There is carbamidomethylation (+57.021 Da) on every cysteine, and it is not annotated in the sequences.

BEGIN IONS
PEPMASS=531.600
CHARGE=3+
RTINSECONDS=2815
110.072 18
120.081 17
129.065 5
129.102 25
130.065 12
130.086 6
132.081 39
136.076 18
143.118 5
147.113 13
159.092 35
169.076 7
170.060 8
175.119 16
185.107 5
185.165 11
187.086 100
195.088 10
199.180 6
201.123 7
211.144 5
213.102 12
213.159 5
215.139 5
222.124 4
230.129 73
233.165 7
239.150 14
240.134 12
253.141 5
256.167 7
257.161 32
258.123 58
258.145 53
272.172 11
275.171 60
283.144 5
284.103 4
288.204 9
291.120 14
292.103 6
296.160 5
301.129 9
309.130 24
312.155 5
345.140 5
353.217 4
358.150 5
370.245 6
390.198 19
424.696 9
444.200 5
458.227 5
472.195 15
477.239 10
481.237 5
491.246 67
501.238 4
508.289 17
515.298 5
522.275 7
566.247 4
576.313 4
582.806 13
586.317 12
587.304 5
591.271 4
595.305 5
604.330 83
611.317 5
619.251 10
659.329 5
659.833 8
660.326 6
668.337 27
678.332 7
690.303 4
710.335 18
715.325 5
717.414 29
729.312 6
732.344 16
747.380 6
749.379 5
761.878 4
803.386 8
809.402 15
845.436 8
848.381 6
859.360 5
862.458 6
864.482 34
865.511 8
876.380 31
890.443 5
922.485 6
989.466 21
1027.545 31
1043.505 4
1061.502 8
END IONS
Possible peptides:
* AWNGHYFILTDQK (99%)
Formula: C75H105N19O20 | Calculated mass: 1591.7783 Da | From protein: FAD-dependent oxidoreductase domain-containing protein 2 (FOXRED2, Q8IWF2) | Location: 157-169 | Precursor neutral mass: 1591.778 Da | Residues whose order the peaks leave open: A1-W2
Fragment assignments: 110.07 is imm(H), 120.08 is imm(F), 129.10 is y1-H2O, 130.09 is y1-NH3, 136.08 is imm(Y), 147.11 is y1, 159.09 is imm(W), 195.09 is internal GH, 215.14 is internal LT, 230.13 is a2, 257.16 is y2-H2O, 258.12 is b2, 258.15 is y2-NH3, 275.17 is y2, 301.13 is internal WN, 309.13 is internal NGH, 345.14 is internal TDQ, 358.15 is internal WNG, 390.20 is y3, 458.23 is internal LTDQ, 472.20 is internal NGHY, 491.25 is y4, 566.25 is b5, 582.81 is y9++, 586.32 is y5-H2O, 587.30 is y5-NH3, 604.33 is y5, 611.32 is y10++, 659.33 is y11-H2O++, 659.83 is y11-H2O++ 13C, 668.34 is y11++, 715.33 is b12-NH3++, 717.41 is y6, 729.31 is b6, 848.38 is a7, 859.36 is b7-NH3, 864.48 is y7, 876.38 is b7, 989.47 is b8, 1027.55 is y8

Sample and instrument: Species: Homo sapiens. Precursors were fragmented using HCD.